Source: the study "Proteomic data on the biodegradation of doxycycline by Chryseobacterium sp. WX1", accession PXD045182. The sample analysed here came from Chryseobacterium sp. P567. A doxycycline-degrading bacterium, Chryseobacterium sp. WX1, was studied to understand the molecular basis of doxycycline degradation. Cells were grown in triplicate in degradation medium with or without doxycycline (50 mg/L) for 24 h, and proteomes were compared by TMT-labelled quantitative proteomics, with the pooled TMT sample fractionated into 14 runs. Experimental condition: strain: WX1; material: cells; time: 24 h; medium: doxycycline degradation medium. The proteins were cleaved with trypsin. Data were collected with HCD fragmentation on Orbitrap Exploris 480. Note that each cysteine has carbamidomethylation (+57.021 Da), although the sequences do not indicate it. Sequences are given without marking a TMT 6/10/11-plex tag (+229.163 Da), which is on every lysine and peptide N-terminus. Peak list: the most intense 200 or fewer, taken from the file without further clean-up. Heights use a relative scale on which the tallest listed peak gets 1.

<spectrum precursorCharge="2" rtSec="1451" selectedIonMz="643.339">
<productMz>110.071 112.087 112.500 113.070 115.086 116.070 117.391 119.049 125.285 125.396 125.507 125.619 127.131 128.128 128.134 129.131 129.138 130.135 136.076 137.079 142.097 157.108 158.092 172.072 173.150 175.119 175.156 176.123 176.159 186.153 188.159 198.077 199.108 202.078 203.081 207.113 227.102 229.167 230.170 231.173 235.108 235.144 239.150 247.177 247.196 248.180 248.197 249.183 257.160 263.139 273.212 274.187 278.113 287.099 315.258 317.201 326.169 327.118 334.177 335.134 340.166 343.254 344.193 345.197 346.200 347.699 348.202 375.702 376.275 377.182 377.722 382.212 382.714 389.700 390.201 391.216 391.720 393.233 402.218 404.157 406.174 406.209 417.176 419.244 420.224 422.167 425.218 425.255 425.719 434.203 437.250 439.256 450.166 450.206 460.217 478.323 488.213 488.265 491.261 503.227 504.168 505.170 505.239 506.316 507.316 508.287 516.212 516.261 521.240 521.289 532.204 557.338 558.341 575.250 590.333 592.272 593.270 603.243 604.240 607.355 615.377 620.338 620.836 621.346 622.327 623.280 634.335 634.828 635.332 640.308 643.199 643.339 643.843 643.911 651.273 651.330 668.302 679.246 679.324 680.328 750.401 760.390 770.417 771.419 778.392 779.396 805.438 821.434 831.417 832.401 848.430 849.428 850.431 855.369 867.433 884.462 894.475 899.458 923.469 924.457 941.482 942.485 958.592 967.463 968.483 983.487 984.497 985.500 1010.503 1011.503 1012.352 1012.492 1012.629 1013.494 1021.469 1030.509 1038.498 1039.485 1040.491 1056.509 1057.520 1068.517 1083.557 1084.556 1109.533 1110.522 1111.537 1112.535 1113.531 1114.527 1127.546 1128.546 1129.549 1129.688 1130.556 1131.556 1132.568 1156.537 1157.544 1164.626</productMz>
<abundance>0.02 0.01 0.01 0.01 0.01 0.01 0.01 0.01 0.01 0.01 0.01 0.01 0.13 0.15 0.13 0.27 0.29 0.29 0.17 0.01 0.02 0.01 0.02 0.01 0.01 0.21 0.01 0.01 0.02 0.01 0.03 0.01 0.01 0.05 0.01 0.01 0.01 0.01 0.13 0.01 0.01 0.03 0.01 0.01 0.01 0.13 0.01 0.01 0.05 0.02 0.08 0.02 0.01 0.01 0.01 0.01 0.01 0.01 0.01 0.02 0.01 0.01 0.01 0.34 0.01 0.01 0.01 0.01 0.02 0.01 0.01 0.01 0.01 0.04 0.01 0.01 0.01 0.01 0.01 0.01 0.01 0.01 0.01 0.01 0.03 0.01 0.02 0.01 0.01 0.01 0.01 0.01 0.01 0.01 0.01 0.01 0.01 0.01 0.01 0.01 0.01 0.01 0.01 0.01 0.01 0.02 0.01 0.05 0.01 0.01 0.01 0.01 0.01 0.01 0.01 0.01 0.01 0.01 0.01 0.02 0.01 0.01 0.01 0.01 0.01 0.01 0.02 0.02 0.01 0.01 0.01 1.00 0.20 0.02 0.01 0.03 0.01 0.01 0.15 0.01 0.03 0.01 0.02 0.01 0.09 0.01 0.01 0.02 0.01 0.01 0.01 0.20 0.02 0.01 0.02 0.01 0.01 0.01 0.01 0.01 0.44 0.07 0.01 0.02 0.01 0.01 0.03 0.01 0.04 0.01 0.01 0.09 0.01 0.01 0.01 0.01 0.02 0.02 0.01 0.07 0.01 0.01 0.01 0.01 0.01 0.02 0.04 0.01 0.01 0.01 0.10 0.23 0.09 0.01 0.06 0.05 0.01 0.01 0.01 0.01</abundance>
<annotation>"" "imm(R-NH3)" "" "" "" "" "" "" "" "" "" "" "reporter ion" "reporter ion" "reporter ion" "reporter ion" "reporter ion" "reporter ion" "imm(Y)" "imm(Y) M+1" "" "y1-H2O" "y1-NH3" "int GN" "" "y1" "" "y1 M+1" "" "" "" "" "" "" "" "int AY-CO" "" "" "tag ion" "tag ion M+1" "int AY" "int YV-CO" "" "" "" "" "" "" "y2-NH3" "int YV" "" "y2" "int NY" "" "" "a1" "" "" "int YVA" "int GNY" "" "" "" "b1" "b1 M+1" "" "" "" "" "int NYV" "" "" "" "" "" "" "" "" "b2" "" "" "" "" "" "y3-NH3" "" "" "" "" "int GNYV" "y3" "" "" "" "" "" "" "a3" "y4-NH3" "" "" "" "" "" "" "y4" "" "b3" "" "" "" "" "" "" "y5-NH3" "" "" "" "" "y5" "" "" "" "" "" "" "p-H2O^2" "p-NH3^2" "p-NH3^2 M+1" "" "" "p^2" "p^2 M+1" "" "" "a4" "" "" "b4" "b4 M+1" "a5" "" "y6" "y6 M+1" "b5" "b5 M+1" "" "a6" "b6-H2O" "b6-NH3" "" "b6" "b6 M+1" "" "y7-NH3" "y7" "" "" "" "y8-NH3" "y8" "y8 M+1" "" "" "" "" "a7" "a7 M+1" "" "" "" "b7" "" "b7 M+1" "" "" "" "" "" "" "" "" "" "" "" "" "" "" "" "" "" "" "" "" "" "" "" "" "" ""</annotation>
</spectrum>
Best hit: N(deam)GNYVAYVR (secure, 99%)
Elemental formula: C55[13C]4H89N14[15N]O17 | Share of listed intensity explained: 74% | Bonds covered: 8 of 8 | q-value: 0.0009